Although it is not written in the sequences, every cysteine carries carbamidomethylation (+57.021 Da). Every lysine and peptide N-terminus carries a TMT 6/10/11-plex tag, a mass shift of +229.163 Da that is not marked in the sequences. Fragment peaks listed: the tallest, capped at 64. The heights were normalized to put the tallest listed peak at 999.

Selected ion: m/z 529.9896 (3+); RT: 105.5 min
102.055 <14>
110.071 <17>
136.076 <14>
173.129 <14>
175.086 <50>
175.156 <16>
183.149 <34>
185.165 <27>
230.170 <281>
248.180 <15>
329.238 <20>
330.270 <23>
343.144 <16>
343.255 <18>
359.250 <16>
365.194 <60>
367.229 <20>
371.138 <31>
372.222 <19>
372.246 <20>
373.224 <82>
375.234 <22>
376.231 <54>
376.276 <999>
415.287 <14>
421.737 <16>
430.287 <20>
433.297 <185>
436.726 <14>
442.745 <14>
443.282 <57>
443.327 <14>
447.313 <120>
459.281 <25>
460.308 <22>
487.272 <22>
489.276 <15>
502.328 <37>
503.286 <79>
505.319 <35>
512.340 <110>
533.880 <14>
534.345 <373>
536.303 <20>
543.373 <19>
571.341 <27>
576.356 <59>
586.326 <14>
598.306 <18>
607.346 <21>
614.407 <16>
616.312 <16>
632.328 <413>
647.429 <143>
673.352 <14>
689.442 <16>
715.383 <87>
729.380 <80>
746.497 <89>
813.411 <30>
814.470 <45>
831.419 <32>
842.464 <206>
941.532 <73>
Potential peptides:
#1 AAMEPIVISAK, 99%
Calculated monoisotopic mass: 1586.9471 Da | Error: -0.1 ppm | Explained intensity: 65% | Backbone bonds with an ion: 9 of 10 | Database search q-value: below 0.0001 | Protein match: Talin 1 (TLN1, A0ABI7X3Y4) | Residues: 1611-1621 | Protein's organism: Felis catus | Measured neutral mass: 1586.947 Da | Order taken from the database: A1-A2
Annotation: 102.055 imm(E), 230.170 cleaved tag, 359.250 y1-NH3, 372.246 b2, 376.276 y1, 447.313 y2, 503.286 b3, 534.345 y3, 632.328 b4, 647.429 y4, 729.380 b5, 746.497 y5, 814.470 a6, 842.464 b6, 941.532 b7

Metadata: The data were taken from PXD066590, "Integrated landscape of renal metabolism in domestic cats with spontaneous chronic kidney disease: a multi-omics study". The sample material stems from Felis catus. The sample: material: kidney medulla. The protease used was trypsin. The mass spectrometer was Orbitrap Fusion Lumos.